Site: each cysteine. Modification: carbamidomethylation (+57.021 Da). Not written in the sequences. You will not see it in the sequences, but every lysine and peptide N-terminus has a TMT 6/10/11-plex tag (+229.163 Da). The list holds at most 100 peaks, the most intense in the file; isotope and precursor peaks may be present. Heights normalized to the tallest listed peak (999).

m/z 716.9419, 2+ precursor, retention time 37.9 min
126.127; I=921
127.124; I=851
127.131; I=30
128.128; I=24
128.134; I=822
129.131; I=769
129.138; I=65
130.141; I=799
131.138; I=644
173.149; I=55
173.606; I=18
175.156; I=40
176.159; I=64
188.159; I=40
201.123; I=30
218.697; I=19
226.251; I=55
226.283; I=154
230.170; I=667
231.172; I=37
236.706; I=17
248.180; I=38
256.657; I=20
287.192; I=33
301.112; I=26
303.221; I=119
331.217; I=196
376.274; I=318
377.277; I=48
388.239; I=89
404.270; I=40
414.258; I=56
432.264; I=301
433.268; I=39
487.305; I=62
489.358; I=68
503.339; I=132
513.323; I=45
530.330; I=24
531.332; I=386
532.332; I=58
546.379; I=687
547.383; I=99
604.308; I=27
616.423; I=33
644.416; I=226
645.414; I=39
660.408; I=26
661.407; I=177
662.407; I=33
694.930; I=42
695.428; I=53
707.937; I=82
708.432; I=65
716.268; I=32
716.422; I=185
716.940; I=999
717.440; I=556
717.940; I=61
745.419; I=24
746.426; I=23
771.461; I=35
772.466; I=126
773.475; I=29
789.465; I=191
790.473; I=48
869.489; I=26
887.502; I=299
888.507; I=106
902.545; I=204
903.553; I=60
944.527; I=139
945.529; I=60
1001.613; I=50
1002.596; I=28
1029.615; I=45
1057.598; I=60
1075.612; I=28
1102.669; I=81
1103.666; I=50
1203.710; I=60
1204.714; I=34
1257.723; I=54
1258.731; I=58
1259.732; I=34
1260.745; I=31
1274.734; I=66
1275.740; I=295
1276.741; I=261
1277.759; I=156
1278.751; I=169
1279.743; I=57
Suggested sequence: TTVIQDGIK, probability 0.99
Formula: C58[13C]8H115N13[15N]2O19
Calculated mass: 1431.8703 Da
Precursor error: -0.7 ppm
Protein: General transcription factor 3C polypeptide 1 (GTF3C1, Q12789)
Location: 677-685
Order not shown by the fragments: none
Assignments: 376.274 [y1], 489.358 [y2], 546.379 [y3], 661.407 [y4], 789.465 [y5], 902.545 [y6], 1001.613 [y7], 1102.669 [y8], 331.217 [b1], 432.264 [b2], 531.332 [b3], 644.416 [b4], 887.502 [b6], 944.527 [b7], 1057.598 [b8], 414.258 [b2-H2O], 513.323 [b3-H2O], 869.489 [b6-H2O], 303.221 [a1], 404.270 [a2], 503.339 [a3], 616.423 [a4], 1029.615 [a8], 707.937 [precursor-H2O++], 716.940 [precursor++], 201.123 [TV internal], 301.112 [QDG internal], 230.170 [whole tag], 126.127 [reporter ion], 127.124 [reporter ion], 127.131 [reporter ion], 128.128 [reporter ion], 128.134 [reporter ion], 129.131 [reporter ion], 129.138 [reporter ion], 130.141 [reporter ion], 131.138 [reporter ion], 231.172 [whole tag isotope], 377.277 [y1 isotope], 433.268 [b2 isotope], 532.332 [b3 isotope], 547.383 [y3 isotope], 645.414 [b4 isotope], 662.407 [y4 isotope], 708.432 [precursor-H2O++ isotope], 717.440 [precursor++ isotope], 717.940 [precursor++ 2nd isotope], 790.473 [y5 isotope], 888.507 [b6 isotope], 903.553 [y6 isotope], 945.529 [b7 isotope], 1103.666 [y8 isotope]

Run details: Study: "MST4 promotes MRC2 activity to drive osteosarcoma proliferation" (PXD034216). Origin (species): Homo sapiens. Sample details: strain: SaOS-2; material: osteosarcoma cells; tmt mix: MST4 overexpression and empty vector control, three replicates each. Proteins were cut into peptides with trypsin. The instrument in this experiment was Orbitrap Fusion; ions were fragmented by HCD.